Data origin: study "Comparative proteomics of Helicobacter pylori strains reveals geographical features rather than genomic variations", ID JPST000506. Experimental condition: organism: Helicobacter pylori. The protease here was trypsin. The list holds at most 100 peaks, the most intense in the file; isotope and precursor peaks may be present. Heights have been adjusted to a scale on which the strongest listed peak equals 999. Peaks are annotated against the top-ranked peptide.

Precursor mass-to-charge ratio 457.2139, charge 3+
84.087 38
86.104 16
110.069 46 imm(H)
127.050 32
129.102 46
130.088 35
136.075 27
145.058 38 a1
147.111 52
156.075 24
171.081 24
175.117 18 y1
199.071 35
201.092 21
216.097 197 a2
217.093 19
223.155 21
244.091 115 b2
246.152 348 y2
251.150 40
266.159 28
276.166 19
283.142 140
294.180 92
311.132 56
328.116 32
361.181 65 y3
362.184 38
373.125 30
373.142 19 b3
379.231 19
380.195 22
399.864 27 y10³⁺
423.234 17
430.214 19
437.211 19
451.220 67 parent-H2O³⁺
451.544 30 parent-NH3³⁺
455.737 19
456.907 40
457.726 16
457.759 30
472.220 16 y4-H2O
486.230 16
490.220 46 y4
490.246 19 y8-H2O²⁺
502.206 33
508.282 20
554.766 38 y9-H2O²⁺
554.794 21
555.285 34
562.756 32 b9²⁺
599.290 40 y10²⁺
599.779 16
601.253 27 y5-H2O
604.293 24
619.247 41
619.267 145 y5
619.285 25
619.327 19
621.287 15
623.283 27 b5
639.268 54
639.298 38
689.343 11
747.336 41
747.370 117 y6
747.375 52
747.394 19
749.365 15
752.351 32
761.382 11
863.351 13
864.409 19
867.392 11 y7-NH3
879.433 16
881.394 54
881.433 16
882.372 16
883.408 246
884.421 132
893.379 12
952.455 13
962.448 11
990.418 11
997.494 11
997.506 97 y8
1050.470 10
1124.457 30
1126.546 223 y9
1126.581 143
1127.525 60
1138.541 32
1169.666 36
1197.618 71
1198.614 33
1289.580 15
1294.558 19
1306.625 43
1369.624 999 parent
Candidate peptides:
- (cam)-DAELHKEEDAR (confidence 75%)
- D(cam)AELHKEEDAR (confidence 10%)
Too few site-determining ions to place the modification firmly.
Source protein: Chaperone protein DnaK (dnaK, Q9ZMW4); Observed mass: 1368.620 Da